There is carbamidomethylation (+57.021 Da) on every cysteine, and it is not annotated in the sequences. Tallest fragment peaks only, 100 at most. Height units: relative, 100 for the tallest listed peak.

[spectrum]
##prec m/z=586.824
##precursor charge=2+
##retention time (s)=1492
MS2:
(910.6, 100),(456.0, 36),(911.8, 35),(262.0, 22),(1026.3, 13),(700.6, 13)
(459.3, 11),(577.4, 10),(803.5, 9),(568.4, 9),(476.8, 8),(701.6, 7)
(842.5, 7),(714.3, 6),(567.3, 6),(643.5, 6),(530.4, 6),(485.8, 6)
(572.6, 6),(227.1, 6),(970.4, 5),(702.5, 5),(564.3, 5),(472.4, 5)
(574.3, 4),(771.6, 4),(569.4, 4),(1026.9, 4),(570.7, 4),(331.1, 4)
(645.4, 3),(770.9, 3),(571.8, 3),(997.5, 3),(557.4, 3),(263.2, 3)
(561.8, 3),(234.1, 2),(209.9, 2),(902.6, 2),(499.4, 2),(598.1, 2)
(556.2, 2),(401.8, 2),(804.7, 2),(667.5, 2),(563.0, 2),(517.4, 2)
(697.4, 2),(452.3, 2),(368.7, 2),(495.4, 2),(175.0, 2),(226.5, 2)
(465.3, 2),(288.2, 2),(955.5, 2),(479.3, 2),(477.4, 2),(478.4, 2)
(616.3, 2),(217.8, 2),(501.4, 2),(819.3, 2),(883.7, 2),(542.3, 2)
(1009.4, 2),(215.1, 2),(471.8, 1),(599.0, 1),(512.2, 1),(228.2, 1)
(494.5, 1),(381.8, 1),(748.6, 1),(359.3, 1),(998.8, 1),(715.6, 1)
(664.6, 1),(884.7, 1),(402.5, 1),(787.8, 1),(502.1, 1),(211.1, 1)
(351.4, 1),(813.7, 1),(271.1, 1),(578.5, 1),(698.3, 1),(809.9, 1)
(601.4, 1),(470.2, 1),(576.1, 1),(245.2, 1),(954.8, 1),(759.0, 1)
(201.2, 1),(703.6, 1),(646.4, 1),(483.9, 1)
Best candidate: AMQAQAIQLAK
Conf.: confident
Modifications: none | Molecular formula: C50H89N15O15S | Backbone bonds with an ion: 5 of 10 | Observed mass: 1171.633 Da | Order taken from the database: A1-M2, Q3-A4, A6-I7, Q8-A10
Explained peaks:
| m/z | ion |
|---|---|
| 459.3 | y4 |
| 643.5 | y6 +AI |
| 771.6 | y7 +Q |
| 485.8 | y9++ +QA |
| 530.4 | b5 |
| 714.3 | b7 +AI |
| 1026.3 | b10 +QLA |

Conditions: Sample conditions: organism: Thraustochytrium sp; strain: ATCC 26185; material: cells; treatment: NaCl 0 g/L. Digested with trypsin. MS/MS fragmentation: CID. Fragment m/z values are accurate only to about 0.5.